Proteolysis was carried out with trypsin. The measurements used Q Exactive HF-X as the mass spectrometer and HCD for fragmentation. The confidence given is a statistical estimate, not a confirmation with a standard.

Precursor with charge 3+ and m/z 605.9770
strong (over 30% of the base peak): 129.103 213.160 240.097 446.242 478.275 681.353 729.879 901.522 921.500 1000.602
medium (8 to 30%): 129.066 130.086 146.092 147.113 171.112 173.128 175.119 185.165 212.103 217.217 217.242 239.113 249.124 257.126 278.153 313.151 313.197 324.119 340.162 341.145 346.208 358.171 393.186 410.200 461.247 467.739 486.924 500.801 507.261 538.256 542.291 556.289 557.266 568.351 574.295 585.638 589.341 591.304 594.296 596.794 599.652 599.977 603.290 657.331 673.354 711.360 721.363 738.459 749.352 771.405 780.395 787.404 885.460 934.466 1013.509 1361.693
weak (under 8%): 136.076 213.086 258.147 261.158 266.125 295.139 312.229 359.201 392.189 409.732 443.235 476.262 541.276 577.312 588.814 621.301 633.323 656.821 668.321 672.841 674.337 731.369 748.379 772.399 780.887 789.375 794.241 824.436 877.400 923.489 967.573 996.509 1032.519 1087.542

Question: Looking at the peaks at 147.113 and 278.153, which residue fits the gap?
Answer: The separation is 131.040, consistent with methionine (M) at residue mass 131.040.

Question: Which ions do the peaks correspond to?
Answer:
147.113,y1 +K
278.153,y2 +M
446.242,y4 +PA
574.295,y5 +Q
711.360,y6 +H
824.436,y7 +L
921.500,y8 +P
461.247,y8^2+
1361.693,y12
681.353,y12^2+
729.879,y13^2+ +P
486.924,y13^3+
780.395,y14^2+ +T
257.126,b2 +QQ
358.171,b3 +T
129.103,y1-18
130.086,y1-17
557.266,y5-17
1032.519,y9-17
672.841,y12-17^2+
721.363,y13-17^2+
771.405,y14-18^2+
239.113,b2-18
240.097,b2-17
340.162,b3-18
341.145,b3-17
621.301,b6-18
749.352,b7-18
877.400,b8-18
1087.542,b10-18
599.977,prec-18^3+
266.125,int HQ
295.139,int PSQ-18
313.151,int PSQ
410.200,int PPSQ
476.262,int QPLH

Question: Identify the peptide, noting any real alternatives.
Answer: QQTPPSQQPLHQPAMK
Certainty: 0.99
Probable second peptide in the scan: VLVYGLGHKVK (2+, m/z 606.88): b2 213.160, b3 312.229, y7 738.459, y8 901.522, b9 967.573